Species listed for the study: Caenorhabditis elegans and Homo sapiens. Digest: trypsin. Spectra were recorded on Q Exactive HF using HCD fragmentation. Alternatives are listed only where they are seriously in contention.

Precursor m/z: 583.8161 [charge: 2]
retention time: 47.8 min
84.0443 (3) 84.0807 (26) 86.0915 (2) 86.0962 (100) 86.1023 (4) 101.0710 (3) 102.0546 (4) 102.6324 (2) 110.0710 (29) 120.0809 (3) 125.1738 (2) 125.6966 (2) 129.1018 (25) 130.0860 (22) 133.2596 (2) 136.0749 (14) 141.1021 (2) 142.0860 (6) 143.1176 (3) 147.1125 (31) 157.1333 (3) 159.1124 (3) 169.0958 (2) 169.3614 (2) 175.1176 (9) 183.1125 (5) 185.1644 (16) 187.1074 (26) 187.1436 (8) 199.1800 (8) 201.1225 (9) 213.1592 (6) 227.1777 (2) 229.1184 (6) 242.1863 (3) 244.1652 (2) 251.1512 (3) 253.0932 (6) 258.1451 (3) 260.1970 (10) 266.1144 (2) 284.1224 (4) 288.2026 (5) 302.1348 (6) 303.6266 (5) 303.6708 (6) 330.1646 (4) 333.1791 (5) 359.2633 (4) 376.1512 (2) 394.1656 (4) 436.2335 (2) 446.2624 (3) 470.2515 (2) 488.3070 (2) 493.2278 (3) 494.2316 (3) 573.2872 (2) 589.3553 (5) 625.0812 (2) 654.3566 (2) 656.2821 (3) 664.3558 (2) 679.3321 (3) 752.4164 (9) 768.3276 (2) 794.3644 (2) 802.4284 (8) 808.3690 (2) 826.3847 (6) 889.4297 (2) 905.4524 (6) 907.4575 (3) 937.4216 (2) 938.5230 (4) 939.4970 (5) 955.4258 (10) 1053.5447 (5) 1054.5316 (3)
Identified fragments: 147.1125: y1+ +K | 260.1970: y2+ +L | 359.2633: y3+ +V | 488.3070: y4+ +E | 589.3553: y5+ +T | 752.4164: y6+ +Y | 938.5230: y7+ +K(+58.01) | 1053.5447: y8+ +D | 229.1184: b2+ +ID | 679.3321: b5+ +K(+58.01)YT | 808.3690: b6+ +E | 129.1018: y1-H2O+ | 130.0860: y1-NH3+ | 242.1863: y2-H2O+ | 889.4297: b7-H2O+ | 201.1225: a2+ | 185.1644: int. VL-CO | 213.1592: int. VL | 302.1348: int. DK(+58.01) | 330.1646: int. TEV | 493.2278: int. YTEV | 84.0443: Imm-E-H2O | 84.0807: Imm-K-NH3 | 86.0962: Imm-L/I | 102.0546: Imm-E | 136.0749: Imm-Y
Call: IDK(+58.01)YTEVLK (75%)
Observed mass: 1165.618 Da